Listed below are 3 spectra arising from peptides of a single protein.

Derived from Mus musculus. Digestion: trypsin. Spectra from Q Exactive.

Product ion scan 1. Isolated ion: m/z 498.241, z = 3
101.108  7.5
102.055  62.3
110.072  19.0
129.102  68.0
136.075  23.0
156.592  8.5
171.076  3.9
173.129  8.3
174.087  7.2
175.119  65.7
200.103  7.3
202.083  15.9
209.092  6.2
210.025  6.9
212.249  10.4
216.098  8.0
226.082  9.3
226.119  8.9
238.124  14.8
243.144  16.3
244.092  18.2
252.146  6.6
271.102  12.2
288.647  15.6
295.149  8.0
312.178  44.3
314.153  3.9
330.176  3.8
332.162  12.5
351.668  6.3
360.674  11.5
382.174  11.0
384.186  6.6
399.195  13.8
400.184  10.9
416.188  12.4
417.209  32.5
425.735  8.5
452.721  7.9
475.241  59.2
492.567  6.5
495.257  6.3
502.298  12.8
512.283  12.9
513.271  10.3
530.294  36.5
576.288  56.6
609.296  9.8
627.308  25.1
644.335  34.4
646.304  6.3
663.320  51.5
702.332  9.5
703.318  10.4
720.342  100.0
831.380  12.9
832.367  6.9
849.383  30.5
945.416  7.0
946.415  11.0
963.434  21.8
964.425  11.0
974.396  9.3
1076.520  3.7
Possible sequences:
1) KNSSINEGSTYHR, very strong, 99%
What each peak is: y6 at 720.342; y1 at 175.119; imm(E) at 102.055; y3 at 475.241; y4 at 576.288; y5 at 663.320; y2 at 312.178; b5 at 530.294; b6 at 644.335; b4 at 417.209; y7 at 849.383; b6-NH3 at 627.308; imm(Y) at 136.075; y8 at 963.434; imm(H) at 110.072; internal NE at 244.092; b2 at 243.144; internal NS at 202.083; y4^2 at 288.647; y3^2 at 238.124; b4-H2O at 399.195; b5-H2O at 512.283; y7-H2O at 831.380; a5 at 502.298; y5^2 at 332.162; y7-H2O^2 at 416.188; y6^2 at 360.674; b4-NH3 at 400.184; y6-NH3 at 703.318; b5-NH3 at 513.271; y6-H2O at 702.332; internal NE-H2O at 226.082; b2-NH3 at 226.119; y2^2 at 156.592; y2-NH3 at 295.149; internal NE-CO at 216.098; a1 at 101.108; b4-H2O^2 at 200.103; internal NS-CO at 174.087; y8-H2O at 945.416; prec-NH3^3 at 492.567; y6-H2O^2 at 351.668; b3 at 330.176; y9 at 1076.520

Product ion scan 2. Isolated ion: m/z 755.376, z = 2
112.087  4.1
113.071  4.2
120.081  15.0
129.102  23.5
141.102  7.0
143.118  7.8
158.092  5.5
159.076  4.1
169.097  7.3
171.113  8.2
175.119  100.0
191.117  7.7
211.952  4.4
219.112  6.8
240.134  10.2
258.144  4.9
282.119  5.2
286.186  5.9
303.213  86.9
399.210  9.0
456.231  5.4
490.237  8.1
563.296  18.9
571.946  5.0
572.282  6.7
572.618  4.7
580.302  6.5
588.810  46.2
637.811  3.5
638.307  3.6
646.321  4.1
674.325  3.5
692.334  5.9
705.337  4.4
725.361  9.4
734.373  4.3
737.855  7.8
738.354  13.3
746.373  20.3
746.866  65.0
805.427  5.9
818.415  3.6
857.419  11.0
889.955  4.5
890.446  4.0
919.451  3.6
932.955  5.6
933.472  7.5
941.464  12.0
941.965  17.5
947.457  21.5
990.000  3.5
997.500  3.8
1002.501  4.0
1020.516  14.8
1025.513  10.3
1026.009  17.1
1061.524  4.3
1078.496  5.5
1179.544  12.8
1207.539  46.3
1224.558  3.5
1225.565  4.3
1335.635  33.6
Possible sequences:
1) FADRSQLEMEKR, very strong, 99%
What each peak is: y1 at 175.119; y2 at 303.213; prec-NH3^2 at 746.866; b10 at 1207.539; y9^2 at 588.810; b11 at 1335.635; b8 at 947.457; prec-H2O^2 at 746.373; y4 at 563.296; imm(F) at 120.081; y8 at 1020.516; a10 at 1179.544; internal EK-H2O at 240.134; b4 at 490.237; a2 at 191.117; y7 at 933.472; b2 at 219.112; y9-NH3^2 at 580.302; y5 at 692.334; y2-NH3 at 286.186; y6 at 805.427; b9 at 1078.496; y1-NH3 at 158.092; internal EK at 258.144; b6 at 705.337; imm(R-NH3) at 112.087; y10^2 at 646.321; y8-H2O at 1002.501; y10-NH3^2 isotope at 638.307; b7 at 818.415; y10-NH3^2 at 637.811; y5-H2O at 674.325

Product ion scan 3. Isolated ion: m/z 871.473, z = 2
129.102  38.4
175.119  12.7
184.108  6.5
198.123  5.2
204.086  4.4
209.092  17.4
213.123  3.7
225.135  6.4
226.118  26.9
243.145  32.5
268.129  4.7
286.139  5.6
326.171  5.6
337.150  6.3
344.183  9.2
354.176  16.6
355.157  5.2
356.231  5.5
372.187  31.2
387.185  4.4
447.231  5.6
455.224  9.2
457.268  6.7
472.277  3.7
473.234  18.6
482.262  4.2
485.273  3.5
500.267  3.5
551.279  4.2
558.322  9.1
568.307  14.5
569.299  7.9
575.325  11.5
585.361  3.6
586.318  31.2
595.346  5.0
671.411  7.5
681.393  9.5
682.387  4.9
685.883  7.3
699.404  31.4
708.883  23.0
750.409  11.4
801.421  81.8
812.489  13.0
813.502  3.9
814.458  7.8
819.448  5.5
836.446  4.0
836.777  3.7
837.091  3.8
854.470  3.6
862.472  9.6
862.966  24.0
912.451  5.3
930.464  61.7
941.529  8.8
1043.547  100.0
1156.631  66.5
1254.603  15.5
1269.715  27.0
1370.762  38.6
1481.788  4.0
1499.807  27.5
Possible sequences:
1) NKETLIIEPEKNASR, very strong, 99%
What each peak is: y9 at 1043.547; y7 at 801.421; y10 at 1156.631; y8 at 930.464; y12 at 1370.762; b2 at 243.145; b6 at 699.404; b3 at 372.187; b5 at 586.318; y13 at 1499.807; y11 at 1269.715; b2-NH3 at 226.118; prec-NH3^2 at 862.966; b4 at 473.234; b3-H2O at 354.176; b5-H2O at 568.307; b7 at 812.489; y1 at 175.119; y5 at 575.325; y13^2 at 750.409; prec-H2O^2 at 862.472; b6-H2O at 681.393; b4-H2O at 455.224; internal ETL at 344.183; a5 at 558.322; b8 at 941.529; y14^2 at 814.458; a6 at 671.411; y12^2 at 685.883; internal ETLI at 457.268; b2-H2O at 225.135; y4 at 447.231; internal ETL-H2O at 326.171; y8-H2O at 912.451; b3-NH3 at 355.157; y13-H2O at 1481.788; internal KETL at 472.277

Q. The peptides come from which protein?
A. Protein phosphatase 1 regulatory subunit 12A (Ppp1r12a, Q9DBR7).

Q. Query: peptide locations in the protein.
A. NKETLIIEPEKNASR (319-333), KNSSINEGSTYHR (539-551), FADRSQLEMEKR (973-984).

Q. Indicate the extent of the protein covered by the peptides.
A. The sequence coverage is 40 of 1029 residues, equal to 4%.